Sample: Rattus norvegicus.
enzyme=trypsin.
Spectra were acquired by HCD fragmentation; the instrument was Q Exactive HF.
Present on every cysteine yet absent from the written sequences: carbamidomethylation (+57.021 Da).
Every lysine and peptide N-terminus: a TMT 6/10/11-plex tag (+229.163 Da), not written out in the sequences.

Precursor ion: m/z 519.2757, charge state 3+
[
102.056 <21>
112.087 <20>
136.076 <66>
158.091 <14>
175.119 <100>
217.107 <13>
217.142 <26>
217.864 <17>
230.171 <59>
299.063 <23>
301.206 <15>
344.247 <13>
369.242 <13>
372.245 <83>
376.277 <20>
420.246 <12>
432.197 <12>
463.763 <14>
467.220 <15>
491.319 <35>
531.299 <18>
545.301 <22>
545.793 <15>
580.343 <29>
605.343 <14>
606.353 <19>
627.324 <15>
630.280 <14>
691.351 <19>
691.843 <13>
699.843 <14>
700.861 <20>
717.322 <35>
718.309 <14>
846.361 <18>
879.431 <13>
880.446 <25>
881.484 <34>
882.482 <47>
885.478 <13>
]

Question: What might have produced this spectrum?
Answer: RPNLESYYER (confidence 99%)

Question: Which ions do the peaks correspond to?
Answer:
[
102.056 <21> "imm E"
112.087 <20> "imm R-NH3"
136.076 <66> "imm Y"
158.091 <14> "y1-NH3"
175.119 <100> "y1"
217.107 <13> "n/a"
217.142 <26> "n/a"
217.864 <17> "n/a"
230.171 <59> "tag ion"
299.063 <23> "n/a"
301.206 <15> "n/a"
344.247 <13> "n/a"
369.242 <13> "n/a"
372.245 <83> "n/a"
376.277 <20> "n/a"
420.246 <12> "b5++"
432.197 <12> "n/a"
463.763 <14> "b6++"
467.220 <15> "y3"
491.319 <35> "n/a"
531.299 <18> "n/a"
545.301 <22> "b7++"
545.793 <15> "n/a"
580.343 <29> "b3-NH3"
605.343 <14> "n/a"
606.353 <19> "n/a"
627.324 <15> "n/a"
630.280 <14> "y4"
691.351 <19> "b9++"
691.843 <13> "n/a"
699.843 <14> "n/a"
700.861 <20> "n/a"
717.322 <35> "y5"
718.309 <14> "n/a"
846.361 <18> "y6"
879.431 <13> "n/a"
880.446 <25> "n/a"
881.484 <34> "n/a"
882.482 <47> "n/a"
885.478 <13> "n/a"
]

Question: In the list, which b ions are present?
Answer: b5, b6, b7 and b9.

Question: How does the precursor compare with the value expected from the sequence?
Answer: Expected m/z 519.2737; deviation +3.8 ppm.

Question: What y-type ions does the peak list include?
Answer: y1, y3, y4, y5 and y6.

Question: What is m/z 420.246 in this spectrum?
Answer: The m/z 420.246 peak is b5++, meaning the first 5 residues (RPNLE), charge 2+.